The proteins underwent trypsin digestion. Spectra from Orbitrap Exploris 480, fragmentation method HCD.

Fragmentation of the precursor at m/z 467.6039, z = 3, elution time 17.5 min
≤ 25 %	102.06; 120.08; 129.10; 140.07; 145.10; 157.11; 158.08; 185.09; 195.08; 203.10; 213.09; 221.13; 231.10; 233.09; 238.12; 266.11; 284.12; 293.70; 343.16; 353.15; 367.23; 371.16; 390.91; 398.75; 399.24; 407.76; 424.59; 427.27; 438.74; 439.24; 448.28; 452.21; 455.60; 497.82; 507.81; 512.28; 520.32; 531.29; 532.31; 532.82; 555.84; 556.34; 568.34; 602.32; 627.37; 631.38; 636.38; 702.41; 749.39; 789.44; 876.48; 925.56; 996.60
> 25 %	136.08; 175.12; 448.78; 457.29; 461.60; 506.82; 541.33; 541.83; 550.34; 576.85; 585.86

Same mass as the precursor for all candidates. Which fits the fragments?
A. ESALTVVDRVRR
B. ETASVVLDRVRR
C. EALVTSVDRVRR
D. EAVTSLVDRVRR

The answer is B. Matched b and y ions: 3 for A, 9 for B, 3 for C and 4 for D.

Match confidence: high
Interpreted peaks:
102.06 a(1)
157.11 y(1)-H2O
175.12 y(1)
203.10 a(2)
213.09 b(2)-H2O
231.10 b(2)
284.12 b(3)-H2O
293.70 y(4)²⁺
367.23 y(9)³⁺
371.16 b(4)-H2O
390.91 y(10)³⁺
398.75 y(6)-H2O²⁺
399.24 y(6)-NH3²⁺
407.76 y(6)²⁺
424.59 y(11)³⁺
448.28 y(7)-H2O²⁺
448.78 y(7)-NH3²⁺
457.29 y(7)²⁺
461.60 precursor-H2O³⁺
497.82 y(8)-H2O²⁺
506.82 y(8)²⁺
541.33 y(9)-H2O²⁺
541.83 y(9)-NH3²⁺
550.34 y(9)²⁺
576.85 y(10)-H2O²⁺
585.86 y(10)²⁺
627.37 y(11)-H2O²⁺
636.38 y(11)²⁺